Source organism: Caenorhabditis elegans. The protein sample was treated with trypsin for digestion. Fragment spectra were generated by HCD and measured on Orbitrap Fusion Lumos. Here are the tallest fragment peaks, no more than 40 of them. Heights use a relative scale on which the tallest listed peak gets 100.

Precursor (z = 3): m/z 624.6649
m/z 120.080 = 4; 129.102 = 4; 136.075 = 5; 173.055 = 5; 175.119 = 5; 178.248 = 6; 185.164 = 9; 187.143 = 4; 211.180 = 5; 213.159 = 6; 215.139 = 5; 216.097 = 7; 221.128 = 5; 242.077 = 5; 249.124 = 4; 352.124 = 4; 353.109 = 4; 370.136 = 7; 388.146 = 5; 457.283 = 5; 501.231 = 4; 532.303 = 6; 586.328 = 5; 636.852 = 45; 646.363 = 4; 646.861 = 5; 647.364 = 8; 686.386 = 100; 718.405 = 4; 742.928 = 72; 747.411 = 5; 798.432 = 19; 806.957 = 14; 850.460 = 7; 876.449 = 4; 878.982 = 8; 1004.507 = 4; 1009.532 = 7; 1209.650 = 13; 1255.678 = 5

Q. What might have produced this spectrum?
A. N[Deamidated]GSQIVTEELELLNRR [99%]

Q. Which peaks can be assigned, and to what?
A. [(173.055, "b2"), (175.119, "y1"), (185.164, "internal IV-CO"), (213.159, "internal IV"), (216.097, "internal SQ"), (242.077, "b3-H2O"), (370.136, "b4-H2O"), (388.146, "b4"), (457.283, "y7 2+"), (501.231, "b5"), (586.328, "y9 2+"), (636.852, "y10 2+"), (686.386, "y11 2+"), (742.928, "y12 2+"), (798.432, "y13-NH3 2+"), (806.957, "y13 2+"), (850.460, "y14 2+"), (878.982, "y15 2+"), (1255.678, "y10-NH3")]

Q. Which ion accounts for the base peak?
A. m/z 686.386 is assigned as y11 2+, that is, the last 11 residues (VTEELELLNRR), charge 2+.

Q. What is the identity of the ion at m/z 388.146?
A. That's b4 at m/z 388.146, in other words the first 4 residues (NGSQ), charge 1+.

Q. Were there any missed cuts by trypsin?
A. The sequence shows 1: after R15.